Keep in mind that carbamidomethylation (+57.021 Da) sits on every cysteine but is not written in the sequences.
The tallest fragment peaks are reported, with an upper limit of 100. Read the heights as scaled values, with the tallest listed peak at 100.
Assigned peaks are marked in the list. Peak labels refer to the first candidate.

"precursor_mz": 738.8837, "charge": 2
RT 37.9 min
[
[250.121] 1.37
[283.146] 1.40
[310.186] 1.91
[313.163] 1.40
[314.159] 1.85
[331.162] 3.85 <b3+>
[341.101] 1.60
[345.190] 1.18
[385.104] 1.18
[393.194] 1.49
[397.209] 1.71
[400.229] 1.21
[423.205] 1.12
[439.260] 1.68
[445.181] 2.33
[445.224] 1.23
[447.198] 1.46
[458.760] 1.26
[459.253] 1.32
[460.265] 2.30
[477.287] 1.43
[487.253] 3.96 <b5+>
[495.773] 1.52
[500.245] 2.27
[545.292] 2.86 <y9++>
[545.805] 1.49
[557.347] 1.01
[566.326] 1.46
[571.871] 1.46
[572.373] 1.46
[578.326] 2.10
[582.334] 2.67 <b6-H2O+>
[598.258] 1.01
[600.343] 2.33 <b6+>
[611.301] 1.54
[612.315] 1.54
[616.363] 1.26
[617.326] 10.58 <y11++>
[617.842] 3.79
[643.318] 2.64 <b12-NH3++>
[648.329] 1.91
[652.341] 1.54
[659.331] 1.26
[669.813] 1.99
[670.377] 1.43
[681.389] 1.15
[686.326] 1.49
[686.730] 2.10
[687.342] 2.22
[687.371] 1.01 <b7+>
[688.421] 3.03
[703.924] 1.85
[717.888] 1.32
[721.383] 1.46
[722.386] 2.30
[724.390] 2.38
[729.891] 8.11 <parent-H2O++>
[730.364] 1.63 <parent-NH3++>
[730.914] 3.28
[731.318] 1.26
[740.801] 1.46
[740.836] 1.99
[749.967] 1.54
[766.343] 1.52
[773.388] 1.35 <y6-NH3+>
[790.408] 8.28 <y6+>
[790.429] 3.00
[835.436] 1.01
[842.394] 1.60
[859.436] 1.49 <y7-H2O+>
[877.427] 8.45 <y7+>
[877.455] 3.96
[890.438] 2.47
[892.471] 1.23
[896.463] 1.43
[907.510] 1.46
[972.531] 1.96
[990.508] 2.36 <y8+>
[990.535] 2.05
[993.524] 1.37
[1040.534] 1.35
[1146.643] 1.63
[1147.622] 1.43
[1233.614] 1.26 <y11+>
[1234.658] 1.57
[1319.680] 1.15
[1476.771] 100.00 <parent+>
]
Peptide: DKSGVLSPFHFSR (very strong)
Formula: C67H101N19O19
Calculated monoisotopic mass: 1475.7521 Da
Precursor mass error: +0.5 ppm
Matched intensity: 58%
Bond coverage: 6 of 12
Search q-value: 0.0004
Source protein: Probable cinnamyl alcohol dehydrogenase 9 (CAD9, P42734)
Location: 20-32
Species: Arabidopsis thaliana

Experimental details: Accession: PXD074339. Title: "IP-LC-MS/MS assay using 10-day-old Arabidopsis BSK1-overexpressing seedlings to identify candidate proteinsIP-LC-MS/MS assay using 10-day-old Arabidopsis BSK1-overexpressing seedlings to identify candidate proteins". Species: Arabidopsis thaliana. Sample details: material: seedlings; time: 10 days; extract: anti-GFP immunoprecipitation. Proteolysis was carried out with trypsin. Instrument used: timsTOF Pro. Fragmentation used: CID.